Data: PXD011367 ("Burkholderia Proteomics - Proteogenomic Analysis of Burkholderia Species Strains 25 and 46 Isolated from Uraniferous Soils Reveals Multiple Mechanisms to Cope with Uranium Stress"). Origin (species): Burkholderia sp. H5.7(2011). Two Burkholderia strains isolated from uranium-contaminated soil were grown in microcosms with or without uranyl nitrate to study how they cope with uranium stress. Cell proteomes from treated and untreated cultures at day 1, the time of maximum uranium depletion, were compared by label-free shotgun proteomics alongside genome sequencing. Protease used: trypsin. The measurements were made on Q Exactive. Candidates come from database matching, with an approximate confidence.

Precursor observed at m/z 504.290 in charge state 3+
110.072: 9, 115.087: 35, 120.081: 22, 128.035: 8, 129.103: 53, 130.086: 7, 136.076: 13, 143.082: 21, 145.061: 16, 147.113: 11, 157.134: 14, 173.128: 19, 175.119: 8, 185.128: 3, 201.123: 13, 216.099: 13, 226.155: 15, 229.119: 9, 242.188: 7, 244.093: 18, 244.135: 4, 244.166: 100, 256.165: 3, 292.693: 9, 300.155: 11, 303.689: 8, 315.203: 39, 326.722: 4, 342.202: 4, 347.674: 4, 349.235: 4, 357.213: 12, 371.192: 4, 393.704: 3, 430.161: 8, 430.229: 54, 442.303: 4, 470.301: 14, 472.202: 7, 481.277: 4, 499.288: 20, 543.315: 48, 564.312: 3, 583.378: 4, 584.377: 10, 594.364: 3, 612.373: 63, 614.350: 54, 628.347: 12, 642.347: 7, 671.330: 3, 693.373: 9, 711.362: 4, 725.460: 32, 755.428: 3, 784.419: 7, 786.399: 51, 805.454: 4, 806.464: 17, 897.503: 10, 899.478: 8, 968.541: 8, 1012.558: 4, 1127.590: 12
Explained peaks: 115.087 [a2]; 129.103 [y1-H2O]; 130.086 [y1-NH3]; 143.082 [b2]; 147.113 [y1]; 157.134 [int. AI-CO]; 185.128 [int. AI]; 201.123 [int. DL-CO]; 216.099 [int. D[Carbamidomethyl]A-CO]; 226.155 [y2-H2O]; 229.119 [int. DL]; 242.188 [int. IK]; 244.093 [int. D[Carbamidomethyl]A]; 244.166 [y2]; 256.165 [b3]; 300.155 [int. AID]; 315.203 [y3]; 342.202 [int. DLL]; 357.213 [int. IKD]; 371.192 [int. AIDA]; 393.704 [y7++]; 430.229 [y4]; 470.301 [int. IKDL]; 472.202 [int. D[Carbamidomethyl]AID]; 481.277 [b5-H2O]; 499.288 [b5]; 543.315 [y5]; 584.377 [a6]; 594.364 [b6-H2O]; 612.373 [b6]; 614.350 [y6]; 628.347 [y11++]; 725.460 [b7]; 786.399 [y7]; 897.503 [b8]; 899.478 [y8]; 968.541 [b9]; 1012.558 [y9]; 1127.590 [y10]
Best match: AAIKDLLD[Carbamidomethyl]AIDAPK (very likely)
Mods: carbamidomethylation on D8 | Share of listed intensity explained: 80% | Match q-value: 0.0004 | Neutral mass: 1509.848 Da | Stretches of unproven order: none